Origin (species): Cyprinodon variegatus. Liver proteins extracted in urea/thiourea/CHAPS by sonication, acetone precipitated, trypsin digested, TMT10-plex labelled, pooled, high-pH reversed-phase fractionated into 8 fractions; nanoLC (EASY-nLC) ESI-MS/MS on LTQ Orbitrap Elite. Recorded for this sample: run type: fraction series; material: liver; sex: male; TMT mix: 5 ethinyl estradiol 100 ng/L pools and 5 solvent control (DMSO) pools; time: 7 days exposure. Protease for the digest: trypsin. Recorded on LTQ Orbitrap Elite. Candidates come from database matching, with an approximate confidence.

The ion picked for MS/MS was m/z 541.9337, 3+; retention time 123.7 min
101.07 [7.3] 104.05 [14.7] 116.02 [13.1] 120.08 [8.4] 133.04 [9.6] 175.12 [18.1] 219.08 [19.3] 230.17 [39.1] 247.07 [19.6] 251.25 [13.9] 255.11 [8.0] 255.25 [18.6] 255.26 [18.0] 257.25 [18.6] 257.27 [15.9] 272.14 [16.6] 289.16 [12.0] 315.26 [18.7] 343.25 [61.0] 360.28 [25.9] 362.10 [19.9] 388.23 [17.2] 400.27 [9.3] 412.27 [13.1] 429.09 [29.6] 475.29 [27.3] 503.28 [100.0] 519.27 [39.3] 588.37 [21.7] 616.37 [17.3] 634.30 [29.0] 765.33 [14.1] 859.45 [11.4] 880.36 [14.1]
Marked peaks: 503.28 b2+ | 343.25 b1+ | 519.27 y4+ | 230.17 whole tag | 634.30 y5+ | 475.29 a2+ | 588.37 a3+ | 362.10 internal DMD | 247.07 internal DM | 219.08 internal DM-CO | 315.26 a1+ | 175.12 y1+ | 616.37 b3+ | 388.23 y3+ | 272.14 y2-NH3+ | 104.05 Imm-M | 765.33 y6+ | 880.36 y7+ | 289.16 y2+ | 859.45 b5+ | 133.04 Imm-C(cam) | 101.07 Imm-Q
Best match: (+229.16)-IC(+57.02)IQDMDMVNR
Certainty: high
Elemental formula: C63[13C]4H115N18[15N]O21S3
Calculated monoisotopic mass: 1622.7782 Da
Mass error: +0.7 ppm
Share of listed intensity explained: 74%
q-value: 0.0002
Order taken from the database: none